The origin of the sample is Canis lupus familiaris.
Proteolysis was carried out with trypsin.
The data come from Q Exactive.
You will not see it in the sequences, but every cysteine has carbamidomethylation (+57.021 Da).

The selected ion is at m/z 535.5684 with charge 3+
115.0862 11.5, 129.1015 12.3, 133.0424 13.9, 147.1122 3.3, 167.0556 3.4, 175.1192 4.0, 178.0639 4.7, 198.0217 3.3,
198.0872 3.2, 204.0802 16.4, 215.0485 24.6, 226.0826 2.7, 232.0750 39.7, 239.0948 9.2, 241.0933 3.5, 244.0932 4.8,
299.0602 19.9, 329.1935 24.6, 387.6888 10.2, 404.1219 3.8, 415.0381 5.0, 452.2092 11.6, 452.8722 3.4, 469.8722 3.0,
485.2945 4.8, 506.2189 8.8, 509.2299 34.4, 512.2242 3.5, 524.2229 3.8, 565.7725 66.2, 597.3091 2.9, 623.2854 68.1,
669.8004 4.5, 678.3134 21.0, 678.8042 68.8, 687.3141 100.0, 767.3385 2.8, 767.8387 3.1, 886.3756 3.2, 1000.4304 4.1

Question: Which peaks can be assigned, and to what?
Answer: {"175.12": "y1", "329.19": "y3", "485.29": "y4", "387.69": "y6++", "452.21": "y7++", "509.23": "y8++", "565.77": "y9++", "623.29": "y10++", "687.31": "y11++", "232.08": "b2", "597.31": "y5-NH3", "886.38": "y7-NH3", "1000.43": "y8-NH3", "678.31": "y11-H2O++", "678.80": "y11-NH3++", "204.08": "a2", "244.09": "internal QD", "404.12": "internal CQD", "133.04": "imm(C(cam))"}

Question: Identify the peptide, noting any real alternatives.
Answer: {"ACQDINECERPGR": "99%"}

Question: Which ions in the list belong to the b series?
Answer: b2.